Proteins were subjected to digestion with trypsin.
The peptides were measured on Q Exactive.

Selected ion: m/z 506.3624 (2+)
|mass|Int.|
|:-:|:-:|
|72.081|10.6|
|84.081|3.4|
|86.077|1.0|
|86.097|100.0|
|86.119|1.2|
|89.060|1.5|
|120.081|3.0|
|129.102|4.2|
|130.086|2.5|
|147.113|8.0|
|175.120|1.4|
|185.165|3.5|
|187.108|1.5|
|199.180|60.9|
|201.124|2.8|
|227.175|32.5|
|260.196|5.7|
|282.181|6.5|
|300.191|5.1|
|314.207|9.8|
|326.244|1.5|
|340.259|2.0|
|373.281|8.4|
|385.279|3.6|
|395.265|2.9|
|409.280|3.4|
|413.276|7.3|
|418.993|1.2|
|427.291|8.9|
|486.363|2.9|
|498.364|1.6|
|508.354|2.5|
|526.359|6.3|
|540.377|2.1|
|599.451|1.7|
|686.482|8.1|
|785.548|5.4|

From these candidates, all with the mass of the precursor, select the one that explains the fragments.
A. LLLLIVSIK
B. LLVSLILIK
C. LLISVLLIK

B. For the b and y ions, the match counts are 5 for A, 11 for B and 9 for C.

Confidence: 99%
Fragment matches:
- immonium L/I, 86.097
- a2, 199.180
- b2, 227.175
- immonium V, 72.081
- internal-SLI, 314.207
- internal-SLIL, 427.291
- y3, 373.281
- y6, 686.482
- y1, 147.113
- b4, 413.276
- internal-LVS-H2O, 282.181
- b5, 526.359
- y2, 260.196
- y7, 785.548
- internal-LVS, 300.191
- y1-H2O, 129.102
- a4, 385.279
- immonium K-NH3, 84.081
- b4-H2O, 395.265
- y4, 486.363
- internal-SL, 201.124
- b5-H2O, 508.354
- y1-NH3, 130.086
- internal-LIL, 340.259
- y5, 599.451
- a5, 498.364
- internal-VS, 187.108
- b3, 326.244